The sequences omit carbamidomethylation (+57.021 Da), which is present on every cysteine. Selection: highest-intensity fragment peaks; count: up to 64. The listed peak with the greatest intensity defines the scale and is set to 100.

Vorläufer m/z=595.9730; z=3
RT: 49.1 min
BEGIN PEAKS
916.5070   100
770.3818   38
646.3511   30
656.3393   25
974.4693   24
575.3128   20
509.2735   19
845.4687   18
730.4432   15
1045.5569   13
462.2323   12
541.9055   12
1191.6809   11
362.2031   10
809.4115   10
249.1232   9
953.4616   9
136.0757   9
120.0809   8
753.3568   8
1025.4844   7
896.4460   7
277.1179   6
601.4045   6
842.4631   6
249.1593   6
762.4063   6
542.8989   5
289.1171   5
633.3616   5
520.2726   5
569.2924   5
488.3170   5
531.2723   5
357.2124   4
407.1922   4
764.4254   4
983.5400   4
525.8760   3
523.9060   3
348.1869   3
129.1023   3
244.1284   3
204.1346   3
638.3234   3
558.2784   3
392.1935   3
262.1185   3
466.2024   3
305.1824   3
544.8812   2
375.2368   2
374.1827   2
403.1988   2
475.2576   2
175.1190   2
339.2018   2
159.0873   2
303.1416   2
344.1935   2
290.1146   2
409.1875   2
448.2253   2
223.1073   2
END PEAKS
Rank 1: IYSGVLEAGSYALNSNK 0.99
Chemical formula: C79H124N20O27
Calculated monoisotopic mass: 1784.8945 Da
Intensity explained: 26%
Bond coverage: 10 of 16
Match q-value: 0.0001
Organism: Chlamydomonas reinhardtii
Residues whose order the peaks leave open: I1-V5, S15-K17
Fragment assignments: 646.3511 [y6], 575.3128 [y5], 462.2323 [y4], 809.4115 [y7], 953.4616 [y9], 136.0757 [immonium Y], 896.4460 [y8], 249.1593 [a2], 762.4063 [b7], 633.3616 [b6], 520.2726 [b5], 357.2124 [SGVL internal], 407.1922 [YSGV internal], 348.1869 [y3], 129.1023 [y1-H2O], 244.1284 [y2-NH3], 558.2784 [y5-NH3], 403.1988 [b4-H2O], 223.1073 [y4-NH3++]
Likely co-fragmented peptide: AGSGFNFFGTGK, 2+, precursor 595.29. Ions: 204.1346 [y2], 305.1824 [y3], 362.2031 [y4], 509.2735 [y5], 656.3393 [y6], 770.3818 [y7], 974.4693 [y9]

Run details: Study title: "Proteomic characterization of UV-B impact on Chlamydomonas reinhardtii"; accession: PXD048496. The material is from Chlamydomonas reinhardtii. Experimental condition: material: cells, membrane-enriched pellet; treatment: UV-B; time: 16 h; medium: High Salt Medium. The proteins underwent trypsin digestion. The measurements were made on Q Exactive HF.